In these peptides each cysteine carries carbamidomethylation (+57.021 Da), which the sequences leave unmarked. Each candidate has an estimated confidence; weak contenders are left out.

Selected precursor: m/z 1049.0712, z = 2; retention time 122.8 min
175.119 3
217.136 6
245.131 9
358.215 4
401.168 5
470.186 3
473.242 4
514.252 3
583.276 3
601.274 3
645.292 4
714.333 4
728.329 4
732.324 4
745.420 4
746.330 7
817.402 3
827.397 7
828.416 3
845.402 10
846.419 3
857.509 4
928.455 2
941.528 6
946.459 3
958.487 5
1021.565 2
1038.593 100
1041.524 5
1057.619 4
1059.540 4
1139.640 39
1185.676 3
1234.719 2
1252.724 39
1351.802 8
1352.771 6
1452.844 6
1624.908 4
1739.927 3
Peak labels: 175.12 y1 +R | 745.42 y7 | 941.53 y9 +PV | 1038.59 y10 +P | 1139.64 y11 +T | 1252.72 y12 +L | 1351.80 y13 +V | 1452.84 y14 +T | 1624.91 y16 +GD | 1739.93 y17 +D | 245.13 b2 +ML | 358.22 b3 +L | 473.24 b4 +D | 645.29 b6 +GD | 746.33 b7 +T | 845.40 b8 +V | 958.49 b9 +L | 1059.54 b10 +T | 1021.57 y10-17 | 1234.72 y12-18 | 728.33 b7-18 | 827.40 b8-18 | 1041.52 b10-18 | 217.14 a2 | 401.17 int. LDGD
Proposed peptide: MLLDGDTVLTPPVAAVESLR, near certain
Calculated mass: 2096.1187 Da
Mass error: +4.3 ppm
Stretches of unproven order: M1-L2, G5-D6, P12-V13, A14-L19

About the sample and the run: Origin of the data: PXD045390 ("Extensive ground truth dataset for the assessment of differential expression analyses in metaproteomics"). Digested with trypsin. Acquisition details: instrument Orbitrap Exploris 480, fragmentation HCD.